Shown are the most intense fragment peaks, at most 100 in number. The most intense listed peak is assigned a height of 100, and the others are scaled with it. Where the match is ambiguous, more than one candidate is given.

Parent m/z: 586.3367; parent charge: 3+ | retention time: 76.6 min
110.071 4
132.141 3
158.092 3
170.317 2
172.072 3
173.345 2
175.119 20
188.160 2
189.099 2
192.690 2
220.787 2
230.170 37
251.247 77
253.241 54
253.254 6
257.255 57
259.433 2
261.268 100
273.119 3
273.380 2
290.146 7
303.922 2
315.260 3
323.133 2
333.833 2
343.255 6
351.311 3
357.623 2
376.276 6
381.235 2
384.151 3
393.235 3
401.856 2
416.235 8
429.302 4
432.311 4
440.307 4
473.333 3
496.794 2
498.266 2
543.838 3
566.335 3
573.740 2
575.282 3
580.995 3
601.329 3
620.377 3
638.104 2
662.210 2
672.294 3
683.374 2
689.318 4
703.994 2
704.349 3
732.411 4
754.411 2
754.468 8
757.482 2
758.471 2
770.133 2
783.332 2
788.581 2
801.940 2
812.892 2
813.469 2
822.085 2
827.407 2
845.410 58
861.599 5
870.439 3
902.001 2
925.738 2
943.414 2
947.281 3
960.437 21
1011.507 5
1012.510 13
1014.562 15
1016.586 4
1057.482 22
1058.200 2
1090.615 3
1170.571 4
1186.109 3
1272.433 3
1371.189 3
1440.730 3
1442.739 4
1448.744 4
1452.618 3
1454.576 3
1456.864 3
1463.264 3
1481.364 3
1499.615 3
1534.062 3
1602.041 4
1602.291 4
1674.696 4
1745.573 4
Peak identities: 845.410 = y8, 230.170 = tag ion, 1057.482 = y10, 960.437 = y9, 175.119 = y1, 290.146 = y2, 689.318 = y6, 1170.571 = y11, 158.092 = y1-17, 620.377 = b8^2+, 672.294 = y6-17, 273.119 = y2-17, 575.282 = y5, 827.407 = y8-18, 943.414 = y9-17
Call: (+229.16)-K(+229.16)IPN(+0.98)GVNGVEDR
Confidence: 0.99
Runners-up: nothing close
Mods: a TMT 6/10/11-plex tag on the N-terminus, a TMT 6/10/11-plex tag on K1 and deamidation on N4
Chemical formula: C70[13C]8H131N19[15N]2O24
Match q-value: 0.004
Source protein: dihydropyrimidinase (MGAL_10B083983, A0A8B6H9E3)
Residues: 394-405
Organism: Mytilus galloprovincialis
Order not shown by the fragments: G5-V6, V9-E10

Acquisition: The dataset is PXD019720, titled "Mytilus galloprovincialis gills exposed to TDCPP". In terms of species, the sample is from Mytilus galloprovincialis. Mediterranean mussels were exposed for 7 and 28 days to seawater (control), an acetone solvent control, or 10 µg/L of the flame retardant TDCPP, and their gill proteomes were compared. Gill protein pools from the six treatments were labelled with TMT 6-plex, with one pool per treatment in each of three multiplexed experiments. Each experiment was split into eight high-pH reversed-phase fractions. Experimental condition: run type: fraction series; material: gills; mixed conditions: control, solvent control (acetone) and TDCPP 10 µg/L at 7 and 28 days; extract: high pH reversed-phase peptide fraction; fraction: fraction 4. Protease: trypsin. Instrument: LTQ Orbitrap Elite.